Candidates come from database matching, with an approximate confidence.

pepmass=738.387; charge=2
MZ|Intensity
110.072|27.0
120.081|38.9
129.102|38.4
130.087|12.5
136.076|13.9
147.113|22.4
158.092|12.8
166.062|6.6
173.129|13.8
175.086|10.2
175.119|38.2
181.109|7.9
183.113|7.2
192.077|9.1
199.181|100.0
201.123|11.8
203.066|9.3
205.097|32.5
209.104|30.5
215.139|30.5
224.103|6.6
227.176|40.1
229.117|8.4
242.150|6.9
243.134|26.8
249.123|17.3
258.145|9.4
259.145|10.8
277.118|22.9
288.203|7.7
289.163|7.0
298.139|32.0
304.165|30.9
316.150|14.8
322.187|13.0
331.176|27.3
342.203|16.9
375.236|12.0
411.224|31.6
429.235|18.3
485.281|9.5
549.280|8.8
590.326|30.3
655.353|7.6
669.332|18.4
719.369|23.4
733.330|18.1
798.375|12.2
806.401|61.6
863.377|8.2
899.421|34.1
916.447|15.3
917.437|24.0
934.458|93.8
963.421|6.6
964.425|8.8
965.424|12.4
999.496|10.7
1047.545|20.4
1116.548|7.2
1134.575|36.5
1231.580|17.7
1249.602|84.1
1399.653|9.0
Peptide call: IIDSIQSESQSIR
Estimated confidence: 99%
Theoretical neutral mass: 1474.7627 Da | Explained intensity: 55% | Cleavages seen: 10 of 12 | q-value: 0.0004 | Measured neutral mass: 1474.759 Da | Residues whose order the peaks leave open: S9-Q10
Fragment ions: 158.092 -> y1-NH3; 173.129 -> internal SI-CO; 175.119 -> y1; 183.113 -> internal SI-H2O; 199.181 -> a2; 201.123 -> internal SI; 203.066 -> internal DS; 227.176 -> b2; 229.117 -> internal ID; 242.150 -> internal IQ; 288.203 -> y2; 298.139 -> internal IDS-H2O; 316.150 -> internal IDS; 342.203 -> b3; 375.236 -> y3; 411.224 -> b4-H2O; 429.235 -> b4; 485.281 -> y4-H2O; 590.326 -> y5; 719.369 -> y6; 806.401 -> y7; 916.447 -> y8-H2O; 917.437 -> y8-NH3; 934.458 -> y8; 1047.545 -> y9; 1134.575 -> y10; 1249.602 -> y11

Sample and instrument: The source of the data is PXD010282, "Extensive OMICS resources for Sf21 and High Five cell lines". The study covers Spodoptera frugiperda and Trichoplusia ni. Sample conditions: strain: Sf21; material: cells; extract: tryptic peptides, high pH reversed-phase prefractionated; method: MaxQuant Andromeda peak list, HCD FTMS. Peptides were generated by digestion with trypsin. Fragment peaks have been charge-reduced to 1+ wherever their charge could be determined.